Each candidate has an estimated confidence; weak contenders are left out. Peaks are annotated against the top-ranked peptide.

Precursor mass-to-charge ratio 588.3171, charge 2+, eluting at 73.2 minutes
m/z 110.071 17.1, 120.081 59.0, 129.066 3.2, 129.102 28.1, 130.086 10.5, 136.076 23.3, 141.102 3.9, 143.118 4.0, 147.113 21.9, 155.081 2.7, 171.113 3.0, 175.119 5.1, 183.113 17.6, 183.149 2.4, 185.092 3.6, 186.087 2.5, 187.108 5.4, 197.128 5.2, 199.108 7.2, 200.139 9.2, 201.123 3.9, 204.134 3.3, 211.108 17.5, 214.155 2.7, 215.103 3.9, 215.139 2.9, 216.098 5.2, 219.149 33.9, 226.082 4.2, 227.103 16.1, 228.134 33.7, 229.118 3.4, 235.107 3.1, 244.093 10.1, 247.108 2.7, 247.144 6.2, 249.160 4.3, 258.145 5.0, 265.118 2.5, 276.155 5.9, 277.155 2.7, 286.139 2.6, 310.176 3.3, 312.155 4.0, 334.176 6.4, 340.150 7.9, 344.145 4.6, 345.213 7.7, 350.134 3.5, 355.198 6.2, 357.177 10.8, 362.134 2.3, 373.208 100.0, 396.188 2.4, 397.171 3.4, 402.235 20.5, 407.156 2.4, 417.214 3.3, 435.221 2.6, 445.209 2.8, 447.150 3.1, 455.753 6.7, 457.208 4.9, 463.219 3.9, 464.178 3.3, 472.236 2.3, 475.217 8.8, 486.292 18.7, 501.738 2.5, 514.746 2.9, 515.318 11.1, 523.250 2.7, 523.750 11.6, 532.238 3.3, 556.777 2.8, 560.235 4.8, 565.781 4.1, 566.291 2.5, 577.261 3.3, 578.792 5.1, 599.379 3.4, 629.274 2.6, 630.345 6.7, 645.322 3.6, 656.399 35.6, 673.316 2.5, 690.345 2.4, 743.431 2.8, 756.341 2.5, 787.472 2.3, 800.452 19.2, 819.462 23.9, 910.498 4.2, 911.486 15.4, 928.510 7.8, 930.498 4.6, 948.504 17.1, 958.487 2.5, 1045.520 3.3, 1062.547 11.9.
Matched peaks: y1 at 147.113, y2 at 276.155, y3 at 373.208, y4 at 486.292, y5 at 599.379, y6 at 656.399, y7 at 819.462, y8 at 948.504, y9 at 1062.547, b2 at 228.134, b3 at 357.177, b5 at 577.261, b6 at 690.345, y1-H2O at 129.102, y1-NH3 at 130.086, y2-H2O at 258.145, y3-H2O at 355.198, y8-H2O at 930.498, y9-NH3 at 1045.520, b2-NH3 at 211.108, b3-NH3 at 340.150, b5-NH3 at 560.235, b6-NH3 at 673.316, a2 at 200.139, internal GL-CO at 143.118, internal GL at 171.113, internal PE-CO at 199.108, internal NE-CO at 216.098, internal NE-H2O at 226.082, internal PE at 227.103, internal NE at 244.093, internal YGL at 334.176, internal EYG at 350.134, internal NEY at 407.156, internal EYGL at 463.219, internal NEYG at 464.178, imm Y at 136.076
Putative peptide: LNEYGLLPEK
Chance of being right: 0.99
Modifications: none
Molecular formula: C54H86N12O17
Protein match: Phosducin (PDC, P19632)
Residues: 221-230

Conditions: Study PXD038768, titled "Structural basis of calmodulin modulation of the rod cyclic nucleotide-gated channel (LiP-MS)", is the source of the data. Sample: Bos taurus. The sample: material: rod outer segment membranes. The protease used was trypsin. The instrument was Orbitrap Exploris 480, and the fragmentation method was HCD.